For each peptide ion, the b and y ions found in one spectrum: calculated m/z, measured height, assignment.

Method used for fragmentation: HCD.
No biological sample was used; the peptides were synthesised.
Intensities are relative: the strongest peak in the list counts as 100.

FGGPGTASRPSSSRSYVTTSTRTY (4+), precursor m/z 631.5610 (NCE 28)
182.08 18 y1
205.10 21 b2
262.12 9 b3
517.24 1 b6
540.28 2 y4
588.28 2 b7
627.31 12 y5
645.99 4 y17+++
669.67 14 y18+++
703.35 10 y19+++
711.35 2 y12++
722.36 34 y20+++
728.36 5 y6
754.71 33 y21+++
754.87 2 y13++
773.72 51 y22+++
792.72 100 y23+++
829.41 3 y7
831.41 1 b9
846.91 4 y15++

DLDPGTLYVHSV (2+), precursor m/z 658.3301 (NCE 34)
118.09 3 y1
205.12 13 y2
229.12 100 b2
342.18 85 y3
344.15 34 b3
359.20 1 y6++
438.23 1 y8++
441.25 26 y4
486.76 69 y9++
498.22 1 b5
544.27 5 y10++
556.27 1 b10++
599.27 3 b6
604.31 35 y5
712.35 3 b7
717.39 20 y6
818.44 12 y7
875.46 27 y8
972.51 56 y9
1087.54 7 y10

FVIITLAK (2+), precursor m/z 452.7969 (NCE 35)
147.11 12 y1
218.15 26 y2
247.14 43 b2
329.73 2 y6++
331.23 22 y3
360.23 4 b3
432.28 47 y4
545.37 40 y5
658.45 100 y6
757.52 14 y7

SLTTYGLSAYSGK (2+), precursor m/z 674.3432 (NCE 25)
147.11 2 y1
201.12 51 b2
204.13 7 y2
291.17 16 y3
302.17 23 b3
403.22 5 b4
454.23 12 y4
473.24 8 y9++
523.76 3 y10++
525.27 12 y5
566.28 4 b5
574.29 20 y11++
612.30 36 y6
623.30 3 b6
630.83 1 y12++
725.38 16 y7
736.39 1 b7
782.40 100 y8
823.42 1 b8
894.46 1 b9
945.47 63 y9
1046.52 40 y10
1057.52 1 b10
1144.55 1 b11
1147.56 46 y11

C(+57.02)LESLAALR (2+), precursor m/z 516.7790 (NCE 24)
175.12 6 y1
274.12 38 b2
288.20 2 y2
359.24 10 y3
403.16 21 b3
430.28 29 y4
490.20 4 b4
543.36 14 y5
630.39 43 y6
759.44 100 y7
872.52 6 y8

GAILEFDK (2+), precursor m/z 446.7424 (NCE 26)
129.07 11 b2
147.11 3 y1
242.15 23 b3
262.14 6 y2
326.17 2 y5++
355.23 2 b4
382.71 23 y6++
409.21 15 y3
418.23 1 y7++
484.28 1 b5
538.25 45 y4
651.33 100 y5
764.42 33 y6

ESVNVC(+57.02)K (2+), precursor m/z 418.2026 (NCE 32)
147.11 55 y1
307.14 100 y2
406.21 37 y3
520.25 83 y4
619.32 13 y5
706.36 12 y6

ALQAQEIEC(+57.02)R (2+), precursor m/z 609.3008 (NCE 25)
175.12 6 y1
185.13 28 b2
313.19 43 b3
335.15 19 y2
384.22 19 b4
417.69 3 y6++
453.21 1 y7++
464.19 39 y3
512.28 7 b5
517.24 48 y8++
573.78 9 y9++
577.28 33 y4
641.33 9 b6
706.32 47 y5
754.41 4 b7
834.38 56 y6
883.45 2 b8
905.41 100 y7
1033.47 33 y8
1043.48 1 b9

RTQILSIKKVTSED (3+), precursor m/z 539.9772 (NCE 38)
134.04 37 y1
193.61 4 b3++
250.15 3 b4++
258.16 7 b2
263.09 5 y2
306.70 4 b5++
350.12 4 y3
350.21 8 b6++
386.21 86 b3
403.72 2 y7++
451.17 2 y4
460.26 2 y8++
499.30 100 b4
503.77 4 y9++
534.85 9 b9++
550.24 1 y5
584.38 24 b10++
612.38 27 b5
634.91 8 b11++
678.42 8 b12++
699.41 29 b6
742.94 4 b13++
806.43 14 y7
812.50 21 b7
919.51 3 y8
940.59 12 b8
1006.54 8 y9
1068.69 1 b9

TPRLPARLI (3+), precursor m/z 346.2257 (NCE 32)
132.10 17 y1
178.11 2 b3++
245.19 7 y2
285.19 6 y5++
401.29 6 y3
419.78 9 y7++
468.31 100 y8++
472.32 24 y4
569.38 38 y5
682.46 12 y6

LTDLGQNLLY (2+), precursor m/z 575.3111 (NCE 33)
182.08 100 y1
215.14 14 b2
295.17 30 y2
330.17 19 b3
443.25 10 b4
500.27 3 b5
628.33 21 b6
742.37 75 b7
855.46 39 b8

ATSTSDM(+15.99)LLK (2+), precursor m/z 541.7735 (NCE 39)
147.11 91 y1
173.09 100 b2
260.20 68 y2
361.69 2 y6++
373.28 40 y3
520.32 31 y4
635.34 30 y5
722.38 81 y6
823.42 39 y7
910.46 44 y8

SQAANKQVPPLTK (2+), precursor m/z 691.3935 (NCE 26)
147.11 7 y1
216.10 18 b2
248.16 20 y2
287.14 14 b3
358.17 6 b4
361.24 1 y3
458.30 11 y4
462.75 3 b9++
472.22 6 b5
511.27 3 b10++
512.81 2 y9++
548.33 5 y10++
555.35 100 y5
567.82 2 b11++
583.85 21 y11++
600.31 4 b6
618.34 6 b12++
647.88 1 y12++
654.42 10 y6
728.37 8 b7
782.48 11 y7
827.44 59 b8
910.57 7 y8
924.49 5 b9
1024.61 11 y9
1095.65 7 y10
1134.63 12 b11
1166.69 10 y11
1235.67 4 b12